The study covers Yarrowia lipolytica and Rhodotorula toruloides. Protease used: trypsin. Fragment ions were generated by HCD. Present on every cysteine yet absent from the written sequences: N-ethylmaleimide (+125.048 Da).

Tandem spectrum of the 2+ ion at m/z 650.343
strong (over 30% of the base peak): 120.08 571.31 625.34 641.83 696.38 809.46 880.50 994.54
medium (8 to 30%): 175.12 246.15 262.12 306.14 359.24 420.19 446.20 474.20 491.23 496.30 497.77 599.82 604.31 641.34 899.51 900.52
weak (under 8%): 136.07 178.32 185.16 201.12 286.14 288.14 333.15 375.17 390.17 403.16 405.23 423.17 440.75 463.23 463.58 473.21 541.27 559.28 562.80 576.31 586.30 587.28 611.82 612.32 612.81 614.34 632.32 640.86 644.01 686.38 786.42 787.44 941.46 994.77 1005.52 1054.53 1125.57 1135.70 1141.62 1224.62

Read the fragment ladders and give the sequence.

Precursor neutral mass is 1298.671 Da (m/z 650.343, charge state 2+).

Stepping through the y ions from the C-terminus, beginning from water plus a proton (19.018):
y1 175.12: +156.10 = R
y2 246.15: +71.03 = A
y3 359.24: +113.09 = L/I
y4 496.30: +137.06 = H
y5 625.34: +129.04 = E
y6 696.38: +71.04 = A
y7 809.46: +113.08 = L/I
y8 880.50: +71.04 = A
y9 994.54: +114.04 = N
y10 1141.62: +147.08 = F
MH+ - last y ion: 158.06 = tentatively A + S, or G + T, order unknown

In the b series, reading runs from the N-terminus and begins at a proton (1.007):
b(n) 306.14: +305.13 = a gap, left open
b(n) 420.19: +114.05 = N
b(n) 491.23: +71.04 = A
b(n) 604.31: +113.08 = L/I
b(n) 941.46: +337.15 = a gap, left open
b(n) 1054.53: +113.07 = L/I
b(n) 1125.57: +71.04 = A
The gap from the last b ion to the whole peptide (MH+, less water) is 156.10, which corresponds to R

Sequence with mass gaps: <158.06>FNALAEHLAR. Mass does not tell L from I, so L stands for either.

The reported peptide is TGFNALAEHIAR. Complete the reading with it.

- TG: calculated 158.069, observed 158.06
The peptide's calculated mass is 1298.673 Da.

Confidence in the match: confident
What each peak is:
120.08,immonium F
175.12,y1
246.15,y2
262.12,int. FN
288.14,b3-H2O
306.14,b3
333.15,int. FNA
359.24,y3
390.17,int. GFNA
403.16,b4-NH3
405.23,y7++
420.19,b4
440.75,y8++
463.23,a5
473.21,b5-H2O
474.20,b5-NH3
491.23,b5
496.30,y4
497.77,y9++
562.80,y10-NH3++
571.31,y10++
576.31,a6
586.30,b6-H2O
587.28,b6-NH3
599.82,y11++
604.31,b6
625.34,y5
641.34,precursor-H2O++
641.83,precursor-NH3++
696.38,y6
809.46,y7
880.50,y8
941.46,b9
994.54,y9
1054.53,b10
1125.57,b11
1141.62,y10